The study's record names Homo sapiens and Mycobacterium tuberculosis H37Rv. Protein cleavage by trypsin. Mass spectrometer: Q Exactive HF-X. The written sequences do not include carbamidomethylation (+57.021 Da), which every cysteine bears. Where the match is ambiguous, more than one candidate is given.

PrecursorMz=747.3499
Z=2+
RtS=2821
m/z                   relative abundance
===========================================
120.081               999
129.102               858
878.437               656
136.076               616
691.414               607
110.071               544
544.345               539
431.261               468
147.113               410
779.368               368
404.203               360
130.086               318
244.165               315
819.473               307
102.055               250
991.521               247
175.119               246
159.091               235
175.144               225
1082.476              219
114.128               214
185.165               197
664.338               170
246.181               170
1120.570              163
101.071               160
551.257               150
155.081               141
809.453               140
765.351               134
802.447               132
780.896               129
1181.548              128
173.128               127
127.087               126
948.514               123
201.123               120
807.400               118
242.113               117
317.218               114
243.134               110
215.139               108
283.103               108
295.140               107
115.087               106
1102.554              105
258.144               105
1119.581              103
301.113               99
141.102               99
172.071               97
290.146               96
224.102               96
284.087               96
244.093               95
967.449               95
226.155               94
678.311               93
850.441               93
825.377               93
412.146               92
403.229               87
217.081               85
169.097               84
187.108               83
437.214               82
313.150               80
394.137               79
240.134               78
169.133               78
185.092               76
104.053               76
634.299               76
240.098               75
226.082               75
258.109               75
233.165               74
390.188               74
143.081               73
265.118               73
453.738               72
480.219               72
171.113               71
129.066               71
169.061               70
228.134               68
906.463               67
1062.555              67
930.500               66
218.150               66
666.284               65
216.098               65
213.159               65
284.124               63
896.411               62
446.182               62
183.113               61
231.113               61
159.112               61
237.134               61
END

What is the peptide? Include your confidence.
1. GPSAVDAAFSWEEK [almost certain]

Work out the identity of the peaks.
  102.055 Imm-E
  120.081 Imm-F
  127.087 a2
  129.102 y1-H2O
  130.086 y1-NH3
  147.113 y1
  155.081 b2
  159.091 Imm-W
  224.102 b3-H2O
  242.113 b3
  258.109 internal-DAA
  258.144 y2-H2O
  295.140 b4-H2O
  313.150 b4
  678.311 y5
  825.377 y6
  896.411 y7
  967.449 y8
  1082.476 y9
  1181.548 y10

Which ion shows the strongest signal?
The ion Imm-F accounts for m/z 120.081: the immonium ion of phenylalanine.